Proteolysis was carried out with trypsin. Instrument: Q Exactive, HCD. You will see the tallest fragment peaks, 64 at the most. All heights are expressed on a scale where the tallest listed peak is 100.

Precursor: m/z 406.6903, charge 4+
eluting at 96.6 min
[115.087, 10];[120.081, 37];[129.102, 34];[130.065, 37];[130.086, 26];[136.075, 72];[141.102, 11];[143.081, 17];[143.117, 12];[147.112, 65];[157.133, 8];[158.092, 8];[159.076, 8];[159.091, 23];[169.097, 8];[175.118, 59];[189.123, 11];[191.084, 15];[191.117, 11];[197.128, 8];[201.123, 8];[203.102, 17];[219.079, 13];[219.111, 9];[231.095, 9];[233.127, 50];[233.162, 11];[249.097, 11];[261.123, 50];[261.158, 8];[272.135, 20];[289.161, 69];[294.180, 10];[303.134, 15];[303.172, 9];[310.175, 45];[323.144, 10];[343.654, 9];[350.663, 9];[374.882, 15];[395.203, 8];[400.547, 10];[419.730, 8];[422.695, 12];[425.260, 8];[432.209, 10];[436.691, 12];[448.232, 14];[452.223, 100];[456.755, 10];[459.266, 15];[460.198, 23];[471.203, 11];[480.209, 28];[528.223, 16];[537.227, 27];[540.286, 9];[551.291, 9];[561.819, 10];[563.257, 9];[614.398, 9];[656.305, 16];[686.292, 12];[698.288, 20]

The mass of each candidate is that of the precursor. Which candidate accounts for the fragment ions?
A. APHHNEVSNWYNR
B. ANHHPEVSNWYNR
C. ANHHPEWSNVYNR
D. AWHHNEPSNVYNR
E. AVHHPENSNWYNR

Candidate C, ANHHPEWSNVYNR. Matched ions (b and y): 6 for A, 7 for B, 11 for C, 7 for D and 3 for E.

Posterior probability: 99%
Fragment annotation: 452.22 -> y3 | 136.08 -> immonium Y | 289.16 -> y2 | 175.12 -> y1 | 480.21 -> b8²⁺ | 537.23 -> b9²⁺ | 460.20 -> b4 | 159.09 -> immonium W | 272.14 -> y2-NH3 | 528.22 -> b9-H2O²⁺ | 686.29 -> b6 | 436.69 -> b7²⁺ | 471.20 -> b8-H2O²⁺ | 432.21 -> a4 | 323.14 -> b3 | 343.65 -> b6²⁺ | 551.29 -> y4 | 158.09 -> a2